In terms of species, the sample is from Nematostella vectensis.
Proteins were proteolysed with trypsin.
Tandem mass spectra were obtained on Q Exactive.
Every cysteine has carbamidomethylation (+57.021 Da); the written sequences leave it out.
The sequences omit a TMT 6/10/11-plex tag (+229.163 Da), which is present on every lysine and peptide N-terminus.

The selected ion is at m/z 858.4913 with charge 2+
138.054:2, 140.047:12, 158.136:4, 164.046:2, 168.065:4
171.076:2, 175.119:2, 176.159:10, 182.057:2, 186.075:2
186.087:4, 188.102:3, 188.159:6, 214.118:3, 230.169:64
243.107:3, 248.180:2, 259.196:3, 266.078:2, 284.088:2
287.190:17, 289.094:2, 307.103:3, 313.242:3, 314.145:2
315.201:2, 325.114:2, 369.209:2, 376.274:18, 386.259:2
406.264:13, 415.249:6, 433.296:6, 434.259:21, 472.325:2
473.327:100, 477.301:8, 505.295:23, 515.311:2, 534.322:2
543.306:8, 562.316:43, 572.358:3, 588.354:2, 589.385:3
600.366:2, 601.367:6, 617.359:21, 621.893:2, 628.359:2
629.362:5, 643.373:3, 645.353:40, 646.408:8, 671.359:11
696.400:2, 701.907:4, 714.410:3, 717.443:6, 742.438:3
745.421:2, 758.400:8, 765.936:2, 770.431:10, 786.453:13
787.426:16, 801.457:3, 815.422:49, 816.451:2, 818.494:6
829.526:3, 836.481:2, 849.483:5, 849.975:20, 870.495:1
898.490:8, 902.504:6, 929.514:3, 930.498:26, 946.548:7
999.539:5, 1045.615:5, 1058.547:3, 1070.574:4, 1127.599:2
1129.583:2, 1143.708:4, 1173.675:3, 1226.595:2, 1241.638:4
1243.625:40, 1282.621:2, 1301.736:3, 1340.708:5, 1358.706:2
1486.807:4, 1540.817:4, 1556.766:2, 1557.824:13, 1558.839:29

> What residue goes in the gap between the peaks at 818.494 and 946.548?
The two peaks differ by 128.054; this matches glutamine (Q), residue mass 128.059.

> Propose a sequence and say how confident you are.
GQQQVQTAGNVK
Assignment confidence: 0.99
Other possibilities: none close

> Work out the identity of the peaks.
230.17 -> whole tag, 243.11 -> int(AGN), 259.20 -> a1, 287.19 -> b1, 376.27 -> y1, 415.25 -> b2, 515.31 -> a3, 543.31 -> b3, 572.36 -> y3-NH3, 589.39 -> y3, 643.37 -> a4, 646.41 -> y4, 671.36 -> b4, 717.44 -> y5, 742.44 -> a5, 770.43 -> b5, 801.46 -> y6-NH3, 818.49 -> y6, 849.48 -> p-H2O^2, 849.98 -> p-NH3^2, 870.50 -> a6, 898.49 -> b6, 929.51 -> y7-NH3, 946.55 -> y7, 999.54 -> b7, 1045.62 -> y8, 1070.57 -> b8, 1127.60 -> b9, 1173.68 -> y9, 1241.64 -> b10, 1301.74 -> y10, 1340.71 -> b11

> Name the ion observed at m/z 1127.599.
The annotation at m/z 1127.599 is b9, which stands for the first 9 residues (GQQQVQTAG), charge 1+.

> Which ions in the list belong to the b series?
b1, b2, b3, b4, b5, b6, b7, b8, b9, b10 and b11.